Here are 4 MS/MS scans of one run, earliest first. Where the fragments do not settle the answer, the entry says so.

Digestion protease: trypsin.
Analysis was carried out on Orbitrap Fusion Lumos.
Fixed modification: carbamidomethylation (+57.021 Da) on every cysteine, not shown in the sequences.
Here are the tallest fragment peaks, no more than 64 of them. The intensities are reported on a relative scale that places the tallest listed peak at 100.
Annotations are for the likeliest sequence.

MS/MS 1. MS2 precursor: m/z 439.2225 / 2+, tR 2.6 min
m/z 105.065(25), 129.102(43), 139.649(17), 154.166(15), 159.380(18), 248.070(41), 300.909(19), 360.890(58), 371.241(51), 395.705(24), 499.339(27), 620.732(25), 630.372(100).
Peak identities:
- 630.37: y5
- 371.24: y3
- 248.07: b2
- 499.34: y4
- 395.71: y6^2
Proposed peptide: SCMKPVR (0.90)
Formula: C35H64N12O10S2
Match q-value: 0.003

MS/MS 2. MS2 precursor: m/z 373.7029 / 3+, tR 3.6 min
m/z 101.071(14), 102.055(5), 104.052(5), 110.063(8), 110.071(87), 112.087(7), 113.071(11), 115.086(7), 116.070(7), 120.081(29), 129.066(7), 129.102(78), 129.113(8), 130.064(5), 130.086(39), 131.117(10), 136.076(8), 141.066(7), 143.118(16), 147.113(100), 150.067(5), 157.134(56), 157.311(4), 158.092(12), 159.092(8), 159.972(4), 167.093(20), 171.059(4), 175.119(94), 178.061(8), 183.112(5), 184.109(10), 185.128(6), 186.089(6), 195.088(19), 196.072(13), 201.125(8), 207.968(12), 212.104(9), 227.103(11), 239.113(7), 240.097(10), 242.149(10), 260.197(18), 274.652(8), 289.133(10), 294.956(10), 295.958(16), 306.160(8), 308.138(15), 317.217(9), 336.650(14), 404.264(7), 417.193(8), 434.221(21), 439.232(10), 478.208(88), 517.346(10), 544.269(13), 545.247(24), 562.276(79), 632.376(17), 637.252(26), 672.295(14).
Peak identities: no assignments
Proposed peptide: no confident match

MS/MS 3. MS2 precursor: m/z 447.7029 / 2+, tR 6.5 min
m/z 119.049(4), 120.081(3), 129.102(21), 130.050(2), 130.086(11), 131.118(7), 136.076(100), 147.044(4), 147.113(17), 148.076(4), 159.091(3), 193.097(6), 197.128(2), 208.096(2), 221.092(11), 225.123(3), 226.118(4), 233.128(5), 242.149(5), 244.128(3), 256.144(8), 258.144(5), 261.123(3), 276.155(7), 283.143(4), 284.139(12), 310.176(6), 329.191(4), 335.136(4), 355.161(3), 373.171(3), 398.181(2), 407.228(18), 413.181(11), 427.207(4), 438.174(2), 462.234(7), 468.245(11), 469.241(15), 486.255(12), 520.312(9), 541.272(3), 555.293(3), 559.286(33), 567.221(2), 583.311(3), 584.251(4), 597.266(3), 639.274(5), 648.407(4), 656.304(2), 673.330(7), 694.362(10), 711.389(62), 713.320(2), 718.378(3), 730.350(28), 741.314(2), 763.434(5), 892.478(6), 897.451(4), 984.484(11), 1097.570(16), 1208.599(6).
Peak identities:
- 136.08: imm(Y)
- 129.10: y1-H2O
- 147.11: y1
- 130.09: y1-NH3
- 221.09: b2
- 310.18: y2
- 193.10: a2
- 335.14: b3
- 567.22: b5-H2O
- 656.30: y5-H2O
Proposed peptide: GYNYSYK (0.25)

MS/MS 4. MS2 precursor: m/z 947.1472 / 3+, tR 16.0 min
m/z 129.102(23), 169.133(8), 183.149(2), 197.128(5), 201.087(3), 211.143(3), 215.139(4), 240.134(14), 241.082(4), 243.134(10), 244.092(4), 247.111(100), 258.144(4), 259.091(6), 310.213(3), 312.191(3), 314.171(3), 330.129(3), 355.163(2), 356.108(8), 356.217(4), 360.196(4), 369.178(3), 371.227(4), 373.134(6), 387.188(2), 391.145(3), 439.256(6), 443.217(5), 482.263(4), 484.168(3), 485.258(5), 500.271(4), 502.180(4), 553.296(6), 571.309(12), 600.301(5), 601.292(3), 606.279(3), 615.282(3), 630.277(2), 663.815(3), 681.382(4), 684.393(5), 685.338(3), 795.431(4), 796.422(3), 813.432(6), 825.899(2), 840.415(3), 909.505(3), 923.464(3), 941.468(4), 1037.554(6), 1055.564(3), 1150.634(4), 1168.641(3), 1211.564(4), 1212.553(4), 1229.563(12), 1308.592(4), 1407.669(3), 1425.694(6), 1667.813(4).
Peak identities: no assignments
Proposed peptide: unidentified